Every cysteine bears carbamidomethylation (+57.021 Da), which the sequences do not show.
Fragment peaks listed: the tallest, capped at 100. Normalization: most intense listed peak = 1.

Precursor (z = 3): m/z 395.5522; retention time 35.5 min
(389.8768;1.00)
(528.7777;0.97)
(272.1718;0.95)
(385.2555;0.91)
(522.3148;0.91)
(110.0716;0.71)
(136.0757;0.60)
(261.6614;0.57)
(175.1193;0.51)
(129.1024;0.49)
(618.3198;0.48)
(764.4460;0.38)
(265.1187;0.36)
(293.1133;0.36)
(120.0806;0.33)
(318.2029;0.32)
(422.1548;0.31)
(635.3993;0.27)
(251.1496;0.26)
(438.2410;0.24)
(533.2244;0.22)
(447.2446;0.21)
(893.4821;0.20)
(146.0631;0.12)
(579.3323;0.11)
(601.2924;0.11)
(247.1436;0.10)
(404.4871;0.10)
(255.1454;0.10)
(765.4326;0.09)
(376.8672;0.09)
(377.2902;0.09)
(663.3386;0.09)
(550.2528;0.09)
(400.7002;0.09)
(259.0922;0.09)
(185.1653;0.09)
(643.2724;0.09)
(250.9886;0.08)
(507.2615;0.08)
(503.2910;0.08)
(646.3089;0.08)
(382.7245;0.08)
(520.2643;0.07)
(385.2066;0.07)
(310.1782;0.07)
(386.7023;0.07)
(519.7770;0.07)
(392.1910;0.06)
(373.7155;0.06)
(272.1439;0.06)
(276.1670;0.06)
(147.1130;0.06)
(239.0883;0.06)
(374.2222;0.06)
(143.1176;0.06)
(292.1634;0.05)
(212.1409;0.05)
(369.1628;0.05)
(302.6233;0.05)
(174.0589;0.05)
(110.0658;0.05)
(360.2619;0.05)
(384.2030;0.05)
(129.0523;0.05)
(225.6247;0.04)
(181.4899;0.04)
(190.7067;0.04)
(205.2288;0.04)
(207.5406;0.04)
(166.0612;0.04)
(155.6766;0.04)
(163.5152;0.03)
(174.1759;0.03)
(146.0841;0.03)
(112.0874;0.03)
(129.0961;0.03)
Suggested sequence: KYEEIHLPR
Confidence: almost certain, 99%
Close rivals: none
PTMs: none; Formula: C54H85N15O15; Theoretical neutral mass: 1183.6350 Da; Mass error: -0.2 ppm; Share of listed intensity explained: 74%; Bonds covered: 8 of 8; Protein: Sperm-associated microtubule inner protein 10 (SPMIP10, Q6ZNM6); Location: 29-37; Organism: Homo sapiens; Precursor neutral mass: 1183.635 Da; Residues the ladder does not order: none
Annotation:
* 110.07 = immonium H
* 112.09 = immonium R-NH3
* 136.08 = immonium Y
* 175.12 = y1
* 251.15 = internal IH
* 255.15 = y2-NH3
* 259.09 = internal EE
* 261.66 = y4(2+)
* 265.12 = internal YE-CO
* 272.17 = y2
* 292.16 = b2
* 293.11 = internal YE
* 318.20 = y5(2+)
* 373.72 = y6-H2O(2+)
* 382.72 = y6(2+)
* 385.26 = y3
* 389.88 = prec-NH3(3+)
* 392.19 = b6-NH3(2+)
* 400.70 = b6(2+)
* 422.15 = internal YEE
* 438.24 = y7-H2O(2+)
* 447.24 = y7(2+)
* 519.78 = y8-H2O(2+)
* 520.26 = y8-NH3(2+)
* 522.31 = y4
* 528.78 = y8(2+)
* 533.22 = b4-NH3
* 550.25 = b4
* 635.40 = y5
* 646.31 = b5-NH3
* 663.34 = b5
* 764.45 = y6
* 893.48 = y7

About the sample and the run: The sample originates from Homo sapiens. The method of fragmentation was HCD.